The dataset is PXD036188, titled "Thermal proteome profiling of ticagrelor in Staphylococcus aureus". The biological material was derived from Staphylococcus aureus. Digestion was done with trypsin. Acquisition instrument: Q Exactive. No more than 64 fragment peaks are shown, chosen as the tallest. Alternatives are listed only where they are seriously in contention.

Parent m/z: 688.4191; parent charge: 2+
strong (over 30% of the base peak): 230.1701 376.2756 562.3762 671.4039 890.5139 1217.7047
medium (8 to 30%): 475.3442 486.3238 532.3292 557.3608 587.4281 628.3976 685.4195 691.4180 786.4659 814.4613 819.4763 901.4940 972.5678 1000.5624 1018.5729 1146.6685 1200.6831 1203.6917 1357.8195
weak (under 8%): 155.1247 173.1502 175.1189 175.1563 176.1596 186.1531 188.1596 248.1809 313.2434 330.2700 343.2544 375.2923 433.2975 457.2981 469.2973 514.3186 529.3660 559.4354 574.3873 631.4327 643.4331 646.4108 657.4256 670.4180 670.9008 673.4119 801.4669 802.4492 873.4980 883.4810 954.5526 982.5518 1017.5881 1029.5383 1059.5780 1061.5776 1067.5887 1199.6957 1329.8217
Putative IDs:
#1 [TMT6plex]-KQAQESVK[TMT6plex] (0.60)
#2 K[TMT6plex]QAQESVK[TMT6plex] (0.40)
The doubt is over which residue is modified.
Matched peaks (first sequence): 230.17 = tag ion | 376.28 = y1 | 562.38 = y3 | 890.51 = y6 | 814.46 = b5 | 1000.56 = b7 | 486.32 = b2 | 901.49 = b6 | 1018.57 = y7 | 685.42 = b4 | 691.42 = y4 | 972.57 = a7 | 475.34 = y2 | 557.36 = b3 | 819.48 = y5 | 786.47 = a5 | 883.48 = b6-H2O | 330.27 = a1 | 673.41 = y4-H2O | 873.50 = a6 | 529.37 = a3 | 982.55 = b7-H2O | 657.43 = a4 | 802.45 = y5-NH3 | 469.30 = b2-NH3 | 801.47 = y5-H2O